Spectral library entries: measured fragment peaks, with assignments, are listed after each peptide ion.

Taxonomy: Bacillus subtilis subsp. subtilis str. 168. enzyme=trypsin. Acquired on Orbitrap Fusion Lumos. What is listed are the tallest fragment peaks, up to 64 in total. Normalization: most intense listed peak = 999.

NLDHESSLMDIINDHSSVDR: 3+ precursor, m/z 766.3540
178.2813 = 999
929.4033 = 554 (y8)
760.6780 = 446 (precursor-NH3^3+)
1142.4730 = 320 (b10)
744.7104 = 260
578.2899 = 207 (y10^2+)
1042.4858 = 193 (y9)
815.3611 = 193 (y7)
1035.4604 = 184 (y18^2+)
1255.5547 = 183 (b11)
690.9771 = 175 (y18^3+ M+1)
909.9170 = 171 (y16^2+ M+1)
175.1185 = 170 (y1)
700.3350 = 170 (y6)
844.8960 = 163 (y15^2+)
1020.9931 = 157
200.1389 = 152 (a2)
652.6342 = 144 (y17^3+ M+1)
951.4363 = 129
690.6415 = 125 (y18^3+)
935.9485 = 120
716.5783 = 119
563.2767 = 118 (y5)
571.7410 = 116 (b10^2+)
977.9467 = 107 (y17^2+)
878.3954 = 105 (b8-H2O)
609.2629 = 105 (b5)
476.2462 = 103 (y4)
982.4681 = 103
734.3339 = 101
350.6722 = 101 (y6^2+)
683.3552 = 99
896.4095 = 96 (b8)
783.3274 = 95 (b7)
228.1338 = 94 (b2)
465.2060 = 87 (y8^2+)
521.7474 = 86 (y9^2+)
376.1640 = 85
1061.9697 = 84 (b19^2+)
1025.0015 = 83
955.1030 = 83
652.3015 = 82 (y17^3+)
716.3286 = 81
408.1850 = 81 (y7^2+)
909.4179 = 80 (y16^2+)
747.3276 = 75
731.6650 = 75
868.8902 = 74
480.2197 = 74 (b4)
1270.5917 = 70 (y11)
835.8915 = 66 (y15-H2O^2+)
794.5844 = 62
1403.6445 = 62
696.2921 = 62 (b6)
163.7300 = 62
682.3249 = 60 (y6-H2O)
1269.2327 = 59
705.3941 = 59
867.8905 = 59 (b15^2+)
911.3904 = 57
173.1278 = 57
1012.4812 = 55
950.9380 = 55
611.2556 = 54
ID confidence: 99%